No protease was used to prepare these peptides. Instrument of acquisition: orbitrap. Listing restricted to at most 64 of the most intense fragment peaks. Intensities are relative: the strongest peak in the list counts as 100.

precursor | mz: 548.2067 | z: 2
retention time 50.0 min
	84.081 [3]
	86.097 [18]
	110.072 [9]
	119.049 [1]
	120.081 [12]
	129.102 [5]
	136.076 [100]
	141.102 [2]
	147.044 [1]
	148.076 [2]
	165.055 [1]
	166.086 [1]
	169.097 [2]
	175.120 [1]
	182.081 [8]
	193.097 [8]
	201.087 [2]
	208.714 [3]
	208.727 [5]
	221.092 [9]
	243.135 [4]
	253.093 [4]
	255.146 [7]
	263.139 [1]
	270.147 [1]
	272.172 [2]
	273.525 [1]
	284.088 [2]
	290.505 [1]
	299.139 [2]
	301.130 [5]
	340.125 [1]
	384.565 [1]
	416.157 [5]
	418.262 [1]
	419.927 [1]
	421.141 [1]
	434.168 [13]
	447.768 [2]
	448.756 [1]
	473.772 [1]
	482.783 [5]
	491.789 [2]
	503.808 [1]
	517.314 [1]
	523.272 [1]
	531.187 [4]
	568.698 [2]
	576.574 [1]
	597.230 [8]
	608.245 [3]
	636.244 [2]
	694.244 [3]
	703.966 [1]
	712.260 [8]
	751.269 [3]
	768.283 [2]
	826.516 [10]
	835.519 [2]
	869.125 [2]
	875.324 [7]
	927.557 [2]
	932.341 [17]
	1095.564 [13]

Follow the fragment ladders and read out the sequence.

The precursor is at m/z 548.2067, its charge is 2+, and its neutral mass is 1094.399 Da.

y series, reading in from the C-terminus, initial value water plus a proton (19.018):
y1 182.081: +163.063 = Y
y3 434.168: +252.087 = a mass that would fit D + H
y4 597.230: +163.062 = Y
y5 712.260: +115.030 = D
y6 875.324: +163.064 = Y
y7 932.341: +57.017 = G
From the last y ion up to MH+: 163.07 = Y

These singly charged ions give only part of the sequence: YGYDY[gap 252.087]Y.

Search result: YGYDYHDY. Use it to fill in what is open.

252.087 Da is HD, whose residues add up to 252.086.
Calculated mass 1094.398 Da; observed 1094.399 Da.

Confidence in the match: 99%
Ions assigned:
| m/z | ion |
|---|---|
| 136.076 | imm. Y |
| 932.341 | y7 |
| 434.168 | y3 |
| 110.072 | imm. H |
| 221.092 | b2 |
| 193.097 | a2 |
| 597.230 | y4 |
| 712.260 | y5 |
| 182.081 | y1 |
| 875.324 | y6 |
| 416.157 | y3-H2O |
| 301.130 | int YH |
| 531.187 | int DYHD |
| 253.093 | int HD |
| 694.244 | y5-H2O |